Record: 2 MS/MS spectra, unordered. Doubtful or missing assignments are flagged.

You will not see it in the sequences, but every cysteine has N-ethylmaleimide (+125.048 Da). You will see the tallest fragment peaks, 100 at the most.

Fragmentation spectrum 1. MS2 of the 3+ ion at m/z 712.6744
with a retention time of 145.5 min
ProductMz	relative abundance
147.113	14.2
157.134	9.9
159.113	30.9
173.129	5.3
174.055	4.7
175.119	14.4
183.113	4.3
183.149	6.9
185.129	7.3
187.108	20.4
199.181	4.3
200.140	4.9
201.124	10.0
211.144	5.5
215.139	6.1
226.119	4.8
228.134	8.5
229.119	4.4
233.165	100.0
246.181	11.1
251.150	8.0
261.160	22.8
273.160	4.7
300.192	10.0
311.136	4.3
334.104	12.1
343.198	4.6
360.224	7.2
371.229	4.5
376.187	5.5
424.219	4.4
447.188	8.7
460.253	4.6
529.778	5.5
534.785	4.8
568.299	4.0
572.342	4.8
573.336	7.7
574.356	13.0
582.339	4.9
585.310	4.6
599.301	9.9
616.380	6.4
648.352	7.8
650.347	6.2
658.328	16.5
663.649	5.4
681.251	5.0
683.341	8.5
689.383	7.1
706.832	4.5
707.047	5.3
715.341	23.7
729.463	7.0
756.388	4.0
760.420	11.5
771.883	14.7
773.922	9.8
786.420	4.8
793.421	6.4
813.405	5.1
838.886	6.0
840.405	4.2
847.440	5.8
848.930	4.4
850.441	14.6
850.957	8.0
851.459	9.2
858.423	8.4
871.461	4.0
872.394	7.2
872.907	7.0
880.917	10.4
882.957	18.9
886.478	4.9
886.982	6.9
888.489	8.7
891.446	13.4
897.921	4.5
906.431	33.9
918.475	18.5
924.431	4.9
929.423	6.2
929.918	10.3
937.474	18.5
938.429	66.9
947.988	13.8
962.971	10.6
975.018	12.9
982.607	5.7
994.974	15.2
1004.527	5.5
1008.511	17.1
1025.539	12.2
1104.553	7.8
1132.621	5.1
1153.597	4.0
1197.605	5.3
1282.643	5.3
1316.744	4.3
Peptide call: FLDW(+31.99)IM(+15.99)EQHQADTLNVK (0.90)
Labelled peaks:
233.165 a2
938.429 y15++
906.431 y15-CH4SO++
715.341 y12++
261.160 b2
1008.511 y9-NH3
994.974 y16++
771.883 y13++
147.113 y1
574.356 y5
1025.539 y9
334.104 internal DW(+31.99)
760.420 y7
246.181 y2
962.971 y16-CH4SO++
880.917 y14++
929.918 y15-NH3++
201.124 internal LD-CO
447.188 internal LDW(+31.99)
683.341 y12-CH4SO++
228.134 internal LN
360.224 y3
689.383 y6
929.423 y15-H2O++
215.139 internal TL
376.187 b3
663.649 y16+++
1282.643 y11
200.140 internal LN-CO
343.198 y3-NH3
706.832 y12-NH3++
229.119 internal LD
871.461 y8-NH3
1153.597 y10
568.299 y10-H2O++

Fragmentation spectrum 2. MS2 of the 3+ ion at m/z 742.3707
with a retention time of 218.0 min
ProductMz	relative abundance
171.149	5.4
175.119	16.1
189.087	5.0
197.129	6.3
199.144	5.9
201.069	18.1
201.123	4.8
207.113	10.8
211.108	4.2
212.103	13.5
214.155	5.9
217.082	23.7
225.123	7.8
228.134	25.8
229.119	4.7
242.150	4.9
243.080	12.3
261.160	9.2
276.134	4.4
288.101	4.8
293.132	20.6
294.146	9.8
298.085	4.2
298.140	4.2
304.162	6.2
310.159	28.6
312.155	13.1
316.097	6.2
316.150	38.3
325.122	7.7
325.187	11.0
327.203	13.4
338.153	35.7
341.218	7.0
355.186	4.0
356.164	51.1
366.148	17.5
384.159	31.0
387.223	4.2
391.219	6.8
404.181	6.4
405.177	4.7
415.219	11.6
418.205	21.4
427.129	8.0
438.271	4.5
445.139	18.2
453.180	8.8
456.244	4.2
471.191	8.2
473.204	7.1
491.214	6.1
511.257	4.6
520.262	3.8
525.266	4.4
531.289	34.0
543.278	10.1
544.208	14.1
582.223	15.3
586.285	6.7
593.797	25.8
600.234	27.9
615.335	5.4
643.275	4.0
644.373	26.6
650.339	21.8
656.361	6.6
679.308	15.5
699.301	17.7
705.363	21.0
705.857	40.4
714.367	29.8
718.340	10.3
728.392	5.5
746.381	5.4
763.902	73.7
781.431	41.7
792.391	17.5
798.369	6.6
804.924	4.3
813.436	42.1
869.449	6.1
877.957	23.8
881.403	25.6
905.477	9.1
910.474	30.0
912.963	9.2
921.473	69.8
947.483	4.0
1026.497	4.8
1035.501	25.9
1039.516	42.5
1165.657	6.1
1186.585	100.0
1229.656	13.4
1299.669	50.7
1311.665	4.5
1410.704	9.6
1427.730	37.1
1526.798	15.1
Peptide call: (+42.01)-LCSEVVQIFEEHLLNER (0.70)
Labelled peaks:
1186.585 b9
763.902 y12++
921.473 y15++
356.164 a2
1299.669 y10
1039.516 b8
813.436 y13++
781.431 y6
705.857 y11-NH3++
316.150 internal SEV
1427.730 y11
531.289 y4
384.159 b2
910.474 y7
714.367 y11++
600.234 b4
644.373 y5
1035.501 y16++
593.797 y9++
228.134 internal VQ
877.957 y14++
217.082 internal SE
650.339 y10++
418.205 y3
705.363 y11-H2O++
445.139 internal CSE
699.301 b5
366.148 b2-H2O
175.119 y1
582.223 b4-H2O
1526.798 y12
544.208 internal CSEV
327.203 internal VVQ
415.219 internal SEVV
1410.704 y11-NH3
912.963 y15-NH3++
261.160 internal IF
453.180 b3-H2O
471.191 b3
427.129 internal CSE-H2O
341.218 internal VQI
391.219 y6++
798.369 b6
304.162 y2
316.097 internal CS
869.449 y14-NH3++
199.144 internal VV
214.155 internal QI-CO
171.149 internal VV-CO
189.087 internal SE-CO
242.150 internal QI
1026.497 y16-H2O++
288.101 internal CS-CO
201.123 internal EV-CO
229.119 internal EV
511.257 y8-H2O++
804.924 y13-NH3++
298.140 internal SEV-H2O
211.108 internal EV-H2O
298.085 internal CS-H2O
456.244 internal EVVQ
520.262 y8++

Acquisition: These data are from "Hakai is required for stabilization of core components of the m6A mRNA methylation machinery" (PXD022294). Material from Drosophila melanogaster was analysed. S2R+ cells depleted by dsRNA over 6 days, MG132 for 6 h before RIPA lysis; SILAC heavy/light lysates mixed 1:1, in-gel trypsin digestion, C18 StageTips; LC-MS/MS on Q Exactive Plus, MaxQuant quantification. Proteins were cut into peptides with trypsin. The instrument was Q Exactive Plus, and the fragmentation method was HCD.